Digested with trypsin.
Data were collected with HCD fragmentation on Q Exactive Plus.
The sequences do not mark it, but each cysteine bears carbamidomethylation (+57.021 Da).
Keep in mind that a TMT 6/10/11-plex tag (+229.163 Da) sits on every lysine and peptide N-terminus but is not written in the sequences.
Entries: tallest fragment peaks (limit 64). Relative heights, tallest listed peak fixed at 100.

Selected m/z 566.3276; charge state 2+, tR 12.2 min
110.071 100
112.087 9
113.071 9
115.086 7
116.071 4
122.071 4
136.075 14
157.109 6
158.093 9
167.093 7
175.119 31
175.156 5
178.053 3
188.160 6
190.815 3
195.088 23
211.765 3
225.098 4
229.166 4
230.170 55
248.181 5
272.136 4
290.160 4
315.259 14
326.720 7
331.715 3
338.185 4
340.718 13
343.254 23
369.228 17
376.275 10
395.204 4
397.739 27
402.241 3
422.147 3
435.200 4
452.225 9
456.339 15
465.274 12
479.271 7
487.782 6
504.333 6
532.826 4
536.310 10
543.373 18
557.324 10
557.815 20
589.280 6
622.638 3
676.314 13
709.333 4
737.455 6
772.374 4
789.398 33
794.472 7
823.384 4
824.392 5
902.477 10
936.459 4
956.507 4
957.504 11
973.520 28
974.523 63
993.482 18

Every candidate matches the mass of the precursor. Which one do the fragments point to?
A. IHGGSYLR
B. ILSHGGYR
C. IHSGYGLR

Selected: B, ILSHGGYR.

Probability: 0.99
Matched peaks: y(1) at 175.119 | y(2) at 338.185 | y(3) at 395.204 | y(4) at 452.225 | y(5) at 589.280 | y(6) at 676.314 | y(7) at 789.398 | b(1) at 343.254 | b(2) at 456.339 | b(3) at 543.373 | b(4)++ at 340.718 | b(5) at 737.455 | b(5)++ at 369.228 | b(6) at 794.472 | b(6)++ at 397.739 | b(7)++ at 479.271 | y(1)-H2O at 157.109 | y(1)-NH3 at 158.093 | y(4)-NH3 at 435.200 | y(7)-NH3 at 772.374 | b(4)-H2O++ at 331.715 | a(1) at 315.259 | prec-H2O++ at 557.324 | prec-NH3++ at 557.815 | int. HG-CO at 167.093 | int. HG at 195.088 | int. SH at 225.098 | Imm-H at 110.071 | Imm-R-NH3 at 112.087 | Imm-Y at 136.075 | cleaved tag at 230.170